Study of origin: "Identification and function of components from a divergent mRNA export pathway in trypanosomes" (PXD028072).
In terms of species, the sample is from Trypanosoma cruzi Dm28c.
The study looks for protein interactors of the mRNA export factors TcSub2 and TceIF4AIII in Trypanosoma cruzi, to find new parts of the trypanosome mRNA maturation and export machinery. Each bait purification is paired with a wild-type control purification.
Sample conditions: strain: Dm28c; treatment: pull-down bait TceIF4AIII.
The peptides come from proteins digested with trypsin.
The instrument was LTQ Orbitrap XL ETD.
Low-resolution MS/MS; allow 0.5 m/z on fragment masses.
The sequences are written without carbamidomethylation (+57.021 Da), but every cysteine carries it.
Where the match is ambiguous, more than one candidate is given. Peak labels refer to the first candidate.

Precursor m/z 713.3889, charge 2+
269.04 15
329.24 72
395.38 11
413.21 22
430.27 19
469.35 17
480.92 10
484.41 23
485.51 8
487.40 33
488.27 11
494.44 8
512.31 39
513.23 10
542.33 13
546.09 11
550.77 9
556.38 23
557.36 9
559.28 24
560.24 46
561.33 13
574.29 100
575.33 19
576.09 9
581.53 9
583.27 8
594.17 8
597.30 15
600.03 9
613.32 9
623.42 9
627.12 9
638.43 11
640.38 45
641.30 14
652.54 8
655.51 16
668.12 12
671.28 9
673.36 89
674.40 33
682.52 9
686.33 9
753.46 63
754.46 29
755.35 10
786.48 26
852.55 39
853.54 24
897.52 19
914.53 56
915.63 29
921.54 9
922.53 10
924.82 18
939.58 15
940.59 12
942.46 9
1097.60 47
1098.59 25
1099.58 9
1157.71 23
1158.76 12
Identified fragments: 329.24 = y(3) +PGR; 430.27 = y(4) +T; 487.40 = y(5) +G; 574.29 = y(6) +S; 673.36 = y(7) +V; 786.48 = y(8) +I; 914.53 = y(9) +Q; 1157.71 = y(12) +SGV; 413.21 = b(4); 512.31 = b(5) +V; 640.38 = b(6) +Q; 753.46 = b(7) +I; 852.55 = b(8) +V; 939.58 = b(9) +S; 1097.60 = b(11) +GT; 897.52 = y(9)-NH3; 623.42 = b(6)-NH3; 921.54 = b(9)-H2O; 922.53 = b(9)-NH3; 484.41 = a(5); 488.27 = y(5) 13C; 513.23 = b(5) 13C; 575.33 = y(6) 13C; 641.30 = b(6) 13C; 674.40 = y(7) 13C; 754.46 = b(7) 13C; 853.54 = b(8) 13C; 915.63 = y(9) 13C; 1098.59 = b(11) 13C; 1158.76 = y(12) 13C
Suggested sequence: (+26.02)-LESGVQIVSGTPGR, 90%
Mods: an acetaldehyde adduct on the N-terminus | Precursor mass error: +0.6 ppm | Matched intensity: 69% | Backbone bonds with an ion: 9 of 13 | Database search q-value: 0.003 | Taxon: Trypanosoma cruzi | Measured neutral mass: 1424.763 Da | Order taken from the database: L1-E2, S3-G4, P12-R14